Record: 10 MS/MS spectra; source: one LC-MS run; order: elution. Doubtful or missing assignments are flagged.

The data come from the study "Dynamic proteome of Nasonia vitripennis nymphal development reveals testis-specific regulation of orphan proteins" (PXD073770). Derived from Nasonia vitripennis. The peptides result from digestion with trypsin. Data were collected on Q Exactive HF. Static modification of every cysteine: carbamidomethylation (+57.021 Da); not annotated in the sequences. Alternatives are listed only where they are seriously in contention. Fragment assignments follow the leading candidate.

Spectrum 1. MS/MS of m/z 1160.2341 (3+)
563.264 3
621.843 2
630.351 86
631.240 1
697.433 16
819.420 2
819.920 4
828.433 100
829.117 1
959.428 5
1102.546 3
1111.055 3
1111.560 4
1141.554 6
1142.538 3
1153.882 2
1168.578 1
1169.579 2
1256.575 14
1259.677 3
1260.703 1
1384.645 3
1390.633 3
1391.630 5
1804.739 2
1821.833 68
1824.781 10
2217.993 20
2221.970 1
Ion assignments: 697.433 = y(7); 1259.677 = y(12); 630.351 = y(12)^2+; 828.433 = y(16)^2+; 1111.055 = y(21)^2+; 1168.578 = y(22)^2+ +D; 1141.554 = b(11); 1256.575 = b(12) +D; 1384.645 = b(13) +Q; 1821.833 = b(17); 2217.993 = b(21); 1390.633 = b(26)^2+; 621.843 = y(12)-NH3^2+; 819.420 = y(16)-H2O^2+; 819.920 = y(16)-NH3^2+; 1102.546 = y(21)-NH3^2+; 1153.882 = p-NH3^3+; 1111.560 = y(21)^2+ 13C
Interpretation: GRPTEGEIVSDDQPPQDPPSDPGHRDPVVAVGR selected as M+2
Match probability: 60%
Not ruled out: none

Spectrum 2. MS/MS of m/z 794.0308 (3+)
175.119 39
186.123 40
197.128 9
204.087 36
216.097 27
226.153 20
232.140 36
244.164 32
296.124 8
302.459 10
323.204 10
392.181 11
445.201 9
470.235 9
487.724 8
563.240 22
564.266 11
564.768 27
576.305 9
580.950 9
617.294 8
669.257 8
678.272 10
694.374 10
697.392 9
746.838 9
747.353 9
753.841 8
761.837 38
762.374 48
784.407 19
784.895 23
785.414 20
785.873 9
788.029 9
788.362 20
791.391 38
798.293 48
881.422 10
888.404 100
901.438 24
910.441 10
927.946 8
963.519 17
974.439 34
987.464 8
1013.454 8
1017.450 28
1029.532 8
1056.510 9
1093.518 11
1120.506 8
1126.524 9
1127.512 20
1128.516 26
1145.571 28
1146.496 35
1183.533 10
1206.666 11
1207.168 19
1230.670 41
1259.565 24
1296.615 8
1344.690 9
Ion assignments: 175.119 = y(1) +R; 232.140 = y(2) +G; 563.240 = y(5) +ESD; 678.272 = y(6) +D; 888.404 = y(8) +PL; 1017.450 = y(9) +E; 1146.496 = y(10) +E; 1259.565 = y(11) +L; 791.391 = y(14)^2+ +PPK; 669.257 = b(5); 798.293 = b(6) +E; 1120.506 = b(9) +PPK; 617.294 = b(10)^2+ +L; 788.029 = p-NH3^3+; 694.374 = internal-PPKLEE; 788.362 = p-NH3^3+ 13C
Interpretation: KYDM(+15.99)DEPPKLEEPLDESDGR selected as M+1
Match probability: 99%
Not ruled out: none
Mods: oxidation on M4 | Chemical formula: C100H155N25O40S | Bonds covered: 10 of 19

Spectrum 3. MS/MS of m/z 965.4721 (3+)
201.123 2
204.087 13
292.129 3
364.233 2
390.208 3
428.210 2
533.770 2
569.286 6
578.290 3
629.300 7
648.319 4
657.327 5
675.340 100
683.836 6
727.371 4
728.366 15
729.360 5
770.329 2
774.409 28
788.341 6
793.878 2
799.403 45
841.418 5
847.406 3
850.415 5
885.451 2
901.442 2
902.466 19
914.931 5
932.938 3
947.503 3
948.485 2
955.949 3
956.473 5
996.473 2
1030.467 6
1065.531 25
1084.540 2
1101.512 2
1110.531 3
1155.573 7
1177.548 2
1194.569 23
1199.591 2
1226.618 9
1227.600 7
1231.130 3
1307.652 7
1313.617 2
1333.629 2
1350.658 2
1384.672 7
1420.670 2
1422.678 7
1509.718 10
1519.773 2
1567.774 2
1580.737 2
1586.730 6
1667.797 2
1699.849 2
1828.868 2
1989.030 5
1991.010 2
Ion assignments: 390.208 = y(3) +SQR; 578.290 = y(5) +TS; 675.340 = y(6) +P; 774.409 = y(7) +V; 902.466 = y(8) +Q; 1065.531 = y(9) +Y; 1194.569 = y(10) +E; 1307.652 = y(11) +I; 1422.678 = y(12) +D; 1509.718 = y(13) +S; 1580.737 = y(14) +A; 1667.797 = y(15) +S; 955.949 = y(18)^2+ +TAA; 629.300 = b(5); 728.366 = b(6) +V; 799.403 = b(7) +A; 1084.540 = b(10) +PST; 1155.573 = b(11) +A; 1226.618 = b(12) +A; 657.327 = b(13)^2+ +S; 1384.672 = b(14) +A; 1586.730 = b(16) +SD; 793.878 = b(16)^2+; 1699.849 = b(17) +I; 850.415 = b(17)^2+; 1828.868 = b(18) +E; 914.931 = b(18)^2+; 996.473 = b(19)^2+ +Y; 885.451 = y(8)-NH3; 1177.548 = y(10)-NH3; 533.770 = b(10)-H2O^2+; 569.286 = b(11)-H2O^2+; 648.319 = b(13)-H2O^2+; 683.836 = b(14)-H2O^2+; 841.418 = b(17)-H2O^2+; 1101.512 = b(21)-NH3^2+; 292.129 = internal-YQ; 428.210 = internal-QEVA
Interpretation: SRQQEVAPSTAASASDIEYQVPTSSQR selected as M+1
Match probability: 99%
Not ruled out: none
Mods: none | Chemical formula: C119H193N37O47 | Bonds covered: 18 of 26

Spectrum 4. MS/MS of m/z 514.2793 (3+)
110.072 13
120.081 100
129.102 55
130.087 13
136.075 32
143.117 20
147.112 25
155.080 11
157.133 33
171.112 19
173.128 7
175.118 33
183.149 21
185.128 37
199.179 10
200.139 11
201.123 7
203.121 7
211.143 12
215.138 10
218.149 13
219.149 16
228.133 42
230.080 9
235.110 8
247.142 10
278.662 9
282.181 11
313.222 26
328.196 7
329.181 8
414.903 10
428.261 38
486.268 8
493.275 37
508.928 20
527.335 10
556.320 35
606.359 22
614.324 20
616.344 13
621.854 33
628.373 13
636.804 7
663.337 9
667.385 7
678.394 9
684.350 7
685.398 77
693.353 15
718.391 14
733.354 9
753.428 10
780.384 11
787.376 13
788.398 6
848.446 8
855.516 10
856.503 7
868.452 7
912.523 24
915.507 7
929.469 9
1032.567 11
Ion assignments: 147.112 = y(1) +K; 218.149 = y(2) +A; 493.275 = y(4) +FQ; 247.142 = y(4)^2+; 606.359 = y(5) +L; 753.428 = y(6) +F; 868.452 = y(7) +D; 129.102 = y(1)-H2O; 130.087 = y(1)-NH3; 200.139 = y(2)-H2O; 201.123 = y(2)-NH3; 328.196 = y(3)-H2O; 329.181 = y(3)-NH3; 211.143 = b(2)-NH3; 120.081 = Imm-F
Interpretation: VKTQSGADFLFQAK selected as M+1
Match probability: 90%
Not ruled out: none
Mods: none | Chemical formula: C70H110N18O21 | Bonds covered: 6 of 13

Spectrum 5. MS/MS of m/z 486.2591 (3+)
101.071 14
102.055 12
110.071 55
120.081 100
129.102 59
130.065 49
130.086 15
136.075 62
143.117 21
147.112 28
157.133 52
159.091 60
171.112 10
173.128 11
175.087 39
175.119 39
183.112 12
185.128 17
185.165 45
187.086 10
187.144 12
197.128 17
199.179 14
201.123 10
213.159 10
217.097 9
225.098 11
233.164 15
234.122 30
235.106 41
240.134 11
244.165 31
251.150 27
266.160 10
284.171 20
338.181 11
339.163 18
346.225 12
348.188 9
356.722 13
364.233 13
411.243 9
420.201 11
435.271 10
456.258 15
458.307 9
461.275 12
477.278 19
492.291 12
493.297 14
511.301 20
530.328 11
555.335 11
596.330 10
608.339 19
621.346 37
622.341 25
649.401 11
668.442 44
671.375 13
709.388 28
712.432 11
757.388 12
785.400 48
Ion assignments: 147.112 = y(1) +K; 284.171 = y(2) +H; 456.258 = y(4) +AT; 757.388 = y(7) +SDV; 251.150 = b(2) +HL; 364.233 = b(3) +L; 511.301 = b(4) +F; 129.102 = y(1)-H2O; 130.086 = y(1)-NH3; 266.160 = y(2)-H2O; 346.225 = b(3)-H2O; 493.297 = b(4)-H2O; 110.071 = Imm-H; 120.081 = Imm-F; 159.091 = Imm-W
Interpretation: HLLFWSDVATHK selected as M+3
Match probability: 99%
Not ruled out: none
Mods: none | Chemical formula: C69H100N18O17 | Bonds covered: 7 of 11

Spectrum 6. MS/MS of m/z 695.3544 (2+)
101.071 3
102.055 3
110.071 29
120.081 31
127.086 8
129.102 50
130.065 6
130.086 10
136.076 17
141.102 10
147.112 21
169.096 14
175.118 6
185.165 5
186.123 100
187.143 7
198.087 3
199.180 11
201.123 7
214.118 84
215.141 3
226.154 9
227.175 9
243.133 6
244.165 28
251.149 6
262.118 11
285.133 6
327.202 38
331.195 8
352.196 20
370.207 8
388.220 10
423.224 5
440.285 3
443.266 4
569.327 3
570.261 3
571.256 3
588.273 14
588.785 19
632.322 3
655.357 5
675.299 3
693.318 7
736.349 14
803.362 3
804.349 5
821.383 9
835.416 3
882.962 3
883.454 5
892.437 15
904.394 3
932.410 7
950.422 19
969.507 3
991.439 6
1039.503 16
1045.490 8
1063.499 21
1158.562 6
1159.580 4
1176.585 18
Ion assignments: 147.112 = y(1) +K; 244.165 = y(2) +P; 331.195 = y(3) +S; 388.220 = y(4) +G; 693.318 = y(6) +SW(+31.99); 821.383 = y(7) +Q; 950.422 = y(8) +E; 1063.499 = y(9) +L; 1176.585 = y(10) +I; 214.118 = b(2) +NV; 327.202 = b(3) +I; 440.285 = b(4) +L; 569.327 = b(5) +E; 129.102 = y(1)-H2O; 130.086 = y(1)-NH3; 226.154 = y(2)-H2O; 370.207 = y(4)-H2O; 588.273 = y(5)-H2O; 803.362 = y(7)-H2O; 804.349 = y(7)-NH3; 932.410 = y(8)-H2O; 1045.490 = y(9)-H2O; 186.123 = a(2); 199.180 = internal-IL-CO; 227.175 = internal-IL; 243.133 = internal-LE; 101.071 = Imm-Q; 102.055 = Imm-E
Interpretation: NVILEQSW(+31.99)GSPK
Match probability: 90%
Not ruled out: none
Mods: dioxidation on W8 | Chemical formula: C61H96N16O21 | Bonds covered: 9 of 11

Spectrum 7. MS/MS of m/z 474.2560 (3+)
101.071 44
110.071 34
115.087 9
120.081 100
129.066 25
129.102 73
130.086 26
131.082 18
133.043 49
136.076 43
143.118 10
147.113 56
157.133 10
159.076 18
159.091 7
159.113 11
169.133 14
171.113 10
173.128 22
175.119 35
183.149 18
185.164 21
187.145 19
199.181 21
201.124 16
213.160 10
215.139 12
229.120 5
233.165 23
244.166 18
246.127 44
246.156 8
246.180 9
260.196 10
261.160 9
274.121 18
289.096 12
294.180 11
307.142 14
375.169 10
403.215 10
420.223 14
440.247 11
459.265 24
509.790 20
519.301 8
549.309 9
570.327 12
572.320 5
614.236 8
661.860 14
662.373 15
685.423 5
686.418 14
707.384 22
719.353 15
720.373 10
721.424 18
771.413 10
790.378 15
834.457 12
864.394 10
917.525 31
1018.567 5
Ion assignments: 147.113 = y(1) +K; 260.196 = y(2) +I; 570.327 = y(4) +FY; 707.384 = y(5) +H; 917.525 = y(7) +PI; 459.265 = y(7)^2+; 1018.567 = y(8) +T; 509.790 = y(8)^2+; 129.066 = b(2) +GA; 289.096 = b(3) +C; 129.102 = y(1)-H2O; 130.086 = y(1)-NH3; 101.071 = a(2); 375.169 = internal-CLT; 771.413 = internal-PIHFYI; 110.071 = Imm-H; 120.081 = Imm-F; 133.043 = Imm-C(cam); 136.076 = Imm-Y
Interpretation: GACLTPIHFYIK selected as M+1
Match probability: 99%
Not ruled out: none
Mods: only the fixed ones | Chemical formula: C67H102N16O16S | Bonds covered: 8 of 11

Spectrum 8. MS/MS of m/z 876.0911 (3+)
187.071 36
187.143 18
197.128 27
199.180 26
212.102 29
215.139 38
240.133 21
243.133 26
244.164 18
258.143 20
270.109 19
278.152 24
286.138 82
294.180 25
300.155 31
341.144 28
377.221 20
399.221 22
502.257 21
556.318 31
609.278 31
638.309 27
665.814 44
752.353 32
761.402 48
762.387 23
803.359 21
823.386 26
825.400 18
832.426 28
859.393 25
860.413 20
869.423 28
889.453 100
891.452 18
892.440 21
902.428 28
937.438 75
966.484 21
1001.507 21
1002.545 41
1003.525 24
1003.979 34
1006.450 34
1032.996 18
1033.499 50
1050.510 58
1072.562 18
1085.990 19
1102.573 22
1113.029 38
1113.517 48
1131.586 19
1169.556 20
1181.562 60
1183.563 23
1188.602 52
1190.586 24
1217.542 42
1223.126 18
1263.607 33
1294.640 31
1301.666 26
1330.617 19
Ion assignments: 278.152 = y(2) +MK; 377.221 = y(3) +V; 761.402 = y(8); 832.426 = y(9) +A; 889.453 = y(10) +G; 1002.545 = y(11) +L; 1131.586 = y(12) +E; 1188.602 = y(13) +G; 1301.666 = y(14) +L; 1032.996 = y(20)^2+; 1113.029 = y(21)^2+ +C; 1169.556 = y(22)^2+ +L; 286.138 = b(3) +VGE; 399.221 = b(4) +L; 966.484 = y(19)-H2O^2+; 859.393 = b(15)-NH3^2+; 258.143 = a(3); 869.423 = p-NH3^3+; 300.155 = internal-GEL; 1033.499 = y(20)^2+ 13C
Interpretation: VGELCDEDFEKLGELGAGNGGVVMK selected as M+3
Match probability: 99%
Not ruled out: none
Mods: only the fixed ones | Chemical formula: C111H179N29O40S2 | Bonds covered: 12 of 24

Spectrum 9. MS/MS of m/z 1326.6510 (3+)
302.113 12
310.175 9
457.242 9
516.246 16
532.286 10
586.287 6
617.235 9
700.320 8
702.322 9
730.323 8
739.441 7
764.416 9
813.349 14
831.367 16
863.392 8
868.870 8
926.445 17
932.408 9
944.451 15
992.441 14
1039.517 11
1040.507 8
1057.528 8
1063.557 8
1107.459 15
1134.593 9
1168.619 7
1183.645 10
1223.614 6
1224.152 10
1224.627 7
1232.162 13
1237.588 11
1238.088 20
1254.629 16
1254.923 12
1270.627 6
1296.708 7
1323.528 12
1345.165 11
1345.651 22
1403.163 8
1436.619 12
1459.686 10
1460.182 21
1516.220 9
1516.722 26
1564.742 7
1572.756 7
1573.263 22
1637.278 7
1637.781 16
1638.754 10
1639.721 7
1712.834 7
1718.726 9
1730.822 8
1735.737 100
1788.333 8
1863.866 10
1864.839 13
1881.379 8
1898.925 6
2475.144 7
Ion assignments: 310.175 = y(2) +YK; 457.242 = y(3) +F; 586.287 = y(4) +E; 700.320 = y(5) +N; 863.392 = y(6) +Y; 992.441 = y(7) +E; 1107.459 = y(8) +D; 1323.528 = y(10) +TD; 1436.619 = y(11) +I; 1735.737 = y(14) +PSD; 932.408 = y(15)^2+ +K; 1237.588 = y(20)^2+; 1345.165 = y(22)^2+ +SK; 1460.182 = y(24)^2+ +N(+0.98)D; 1516.722 = y(25)^2+ +L; 1573.263 = y(26)^2+ +L; 1637.781 = y(27)^2+ +E; 1730.822 = y(28)^2+ +W; 1788.333 = y(29)^2+ +D; 1881.379 = y(30)^2+ +W; 516.246 = b(4); 702.322 = b(5) +W; 831.367 = b(6) +E; 944.451 = b(7) +L; 1057.528 = b(8) +L; 1712.834 = b(14); 1898.925 = b(15) +W; 1270.627 = b(21)^2+; 1638.754 = b(27)^2+; 1718.726 = y(14)-NH3; 1564.742 = y(26)-NH3^2+; 813.349 = b(6)-H2O; 926.445 = b(7)-H2O; 1039.517 = b(8)-H2O; 302.113 = internal-WD; 617.235 = internal-WDWE; 1238.088 = y(20)^2+ 13C
Interpretation: TIWDWELLN(+0.98)DSKPIWTLKPSDITDDEYNEFYK selected as M+2
Match probability: 90%
Not ruled out: none
Mods: deamidation on N9 | Chemical formula: C185H263N39O59 | Bonds covered: 22 of 31

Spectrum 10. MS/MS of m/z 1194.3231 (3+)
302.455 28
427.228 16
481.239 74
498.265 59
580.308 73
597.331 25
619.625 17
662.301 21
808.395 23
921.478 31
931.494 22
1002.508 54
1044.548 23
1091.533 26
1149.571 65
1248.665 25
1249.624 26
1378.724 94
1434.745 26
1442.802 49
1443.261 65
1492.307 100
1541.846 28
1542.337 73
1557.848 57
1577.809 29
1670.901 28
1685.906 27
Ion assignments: 808.395 = y(7); 921.478 = y(8) +L; 1149.571 = y(10) +EV; 1248.665 = y(11) +V; 1557.848 = y(14) +PVL; 1685.906 = y(16) +GA; 1442.802 = y(27)^2+; 1492.307 = y(28)^2+ +V; 1541.846 = y(29)^2+ +V; 427.228 = b(5); 498.265 = b(6) +A; 597.331 = b(7) +V; 481.239 = b(6)-NH3; 580.308 = b(7)-NH3; 1542.337 = y(29)^2+ 13C
Interpretation: AAVANAVVETAVNIIESNKGAPVLVEVLNAFNNTK selected as M+1
Match probability: 65%
Not ruled out: AAVANAVVETAVN(+0.98)IIESNKGAPVLVEVLNAFNNTK (10%); AAVANAVVETAVNIIESN(+0.98)KGAPVLVEVLNAFNNTK (10%)